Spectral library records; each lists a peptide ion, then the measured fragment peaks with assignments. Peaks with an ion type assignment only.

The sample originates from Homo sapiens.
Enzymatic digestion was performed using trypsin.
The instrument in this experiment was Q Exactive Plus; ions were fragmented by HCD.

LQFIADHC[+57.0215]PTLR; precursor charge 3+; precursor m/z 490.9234
101.07 | 142 "immonium Q"
110.07 | 457 "immonium H"
120.08 | 1000 "immonium F"
133.04 | 49 "immonium C(cam)"
157.13 | 152 "internal IA-CO"
158.09 | 51 "y1-NH3"
175.12 | 534 "y1"
185.13 | 49 "internal IA"
187.14 | 358 "internal TL-CO"
197.13 | 46 "internal TL-H2O"
215.14 | 138 "internal TL"
225.12 | 233 "b2-NH3"
233.16 | 474 "internal FI-CO"
242.15 | 366 "b2"
253.09 | 46 "internal DH"
261.16 | 165 "internal FI"
288.20 | 56 "y2"
298.10 | 49 "internal HC[+57.0215]"
324.13 | 52 "internal ADH"
392.20 | 283 "y6++"
440.71 | 39 "y7-H2O++"
449.71 | 67 "y7++"
476.23 | 48 "y8-H2O++"
485.23 | 341 "y8++"
486.30 | 563 "y4"
502.30 | 46 "b4"
541.78 | 256 "y9++"
615.31 | 405 "y10++"
646.33 | 478 "y5"
670.33 | 58 "y11-H2O++"
670.82 | 225 "y11-NH3++"
783.39 | 357 "y6"
898.42 | 154 "y7"
969.45 | 489 "y8"
Assignment confidence: 99%

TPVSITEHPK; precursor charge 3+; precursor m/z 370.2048
102.06 | 287 "immonium E"
110.07 | 1000 "immonium H"
129.10 | 462 "y1-H2O"
130.09 | 143 "y1-NH3"
147.11 | 298 "y1"
171.11 | 461 "a2"
181.10 | 45 "b2-H2O"
191.12 | 50 "y3++"
199.11 | 228 "b2"
226.15 | 153 "y2-H2O"
244.17 | 905 "y2"
266.15 | 157 "internal PVS-H2O"
284.16 | 271 "internal PVS"
298.18 | 127 "b3"
306.16 | 79 "y5++"
336.52 | 439 "y9+++"
362.70 | 71 "y6++"
367.20 | 184 "b4-H2O"
368.16 | 371 "internal TEH"
381.22 | 249 "y3"
385.21 | 174 "b4"
406.22 | 206 "y7++"
455.75 | 65 "y8++"
480.28 | 142 "b5-H2O"
510.27 | 235 "y4"
593.30 | 44 "y5-H2O"
611.31 | 983 "y5"
724.40 | 226 "y6"
811.43 | 635 "y7"
910.50 | 64 "y8"
Assignment confidence: 99%

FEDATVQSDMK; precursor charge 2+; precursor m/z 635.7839
101.07 | 59 "immonium Q"
102.06 | 56 "immonium E"
120.08 | 1000 "immonium F"
129.10 | 141 "y1-H2O"
130.09 | 48 "y1-NH3"
147.11 | 133 "y1"
249.12 | 494 "a2"
270.11 | 30 "internal DAT-H2O"
277.12 | 166 "b2"
278.15 | 103 "y2"
288.12 | 44 "internal DAT"
331.12 | 37 "internal QSD"
392.14 | 143 "b3"
393.18 | 28 "y3"
480.21 | 128 "y4"
590.26 | 44 "y5-H2O"
591.24 | 56 "y5-NH3"
608.27 | 94 "y5"
879.42 | 85 "y8"
976.43 | 37 "y9-H2O"
994.45 | 242 "y9"
1123.49 | 43 "y10"
Assignment confidence: 99%

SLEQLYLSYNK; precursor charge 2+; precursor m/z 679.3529
101.07 | 63 "immonium Q"
102.06 | 113 "immonium E"
129.10 | 403 "y1-H2O"
130.09 | 183 "y1-NH3"
136.08 | 1000 "immonium Y"
147.11 | 210 "y1"
173.13 | 475 "a2"
201.12 | 201 "b2"
261.16 | 61 "y2"
511.25 | 123 "y4"
624.33 | 41 "y5"
787.40 | 160 "y6"
900.48 | 56 "y7"
1028.54 | 46 "y8"
Assignment confidence: 99%